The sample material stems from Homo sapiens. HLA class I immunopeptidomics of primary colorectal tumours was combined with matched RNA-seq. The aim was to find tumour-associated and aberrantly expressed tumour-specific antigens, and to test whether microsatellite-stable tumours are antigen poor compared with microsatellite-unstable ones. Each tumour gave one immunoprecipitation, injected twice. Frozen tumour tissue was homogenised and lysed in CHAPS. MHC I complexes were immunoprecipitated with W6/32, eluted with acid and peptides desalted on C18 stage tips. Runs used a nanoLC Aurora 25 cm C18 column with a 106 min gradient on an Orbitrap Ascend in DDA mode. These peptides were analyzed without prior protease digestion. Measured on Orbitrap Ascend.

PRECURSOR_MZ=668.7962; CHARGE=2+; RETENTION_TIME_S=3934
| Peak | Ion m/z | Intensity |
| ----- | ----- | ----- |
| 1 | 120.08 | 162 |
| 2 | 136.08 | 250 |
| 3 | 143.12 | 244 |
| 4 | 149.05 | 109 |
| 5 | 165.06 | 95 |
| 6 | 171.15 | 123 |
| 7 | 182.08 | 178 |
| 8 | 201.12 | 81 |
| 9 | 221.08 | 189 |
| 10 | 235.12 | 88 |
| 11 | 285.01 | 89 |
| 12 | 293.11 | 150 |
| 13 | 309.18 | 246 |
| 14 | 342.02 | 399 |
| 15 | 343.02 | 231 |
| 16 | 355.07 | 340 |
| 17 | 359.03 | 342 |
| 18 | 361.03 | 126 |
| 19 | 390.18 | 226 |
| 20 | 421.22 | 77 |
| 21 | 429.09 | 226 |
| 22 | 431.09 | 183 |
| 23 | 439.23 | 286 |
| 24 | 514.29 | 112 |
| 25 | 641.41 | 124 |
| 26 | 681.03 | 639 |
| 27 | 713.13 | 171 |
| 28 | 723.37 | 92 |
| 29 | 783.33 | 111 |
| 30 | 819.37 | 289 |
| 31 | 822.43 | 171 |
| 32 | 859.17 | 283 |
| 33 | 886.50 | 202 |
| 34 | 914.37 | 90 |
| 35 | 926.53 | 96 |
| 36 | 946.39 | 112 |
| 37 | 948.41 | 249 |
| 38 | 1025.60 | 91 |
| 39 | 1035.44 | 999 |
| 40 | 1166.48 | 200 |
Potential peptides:
1. GLMSEDSNLHYA (probable, 90%)
Modifications: none | Theoretical neutral mass: 1335.5765 Da | Explained intensity: 29% | Measured neutral mass: 1335.578 Da
Ion assignments:
imm Y	136.08
a2	143.12
y3	390.18
y7	819.37
y8	948.41
y9	1035.44
y10	1166.48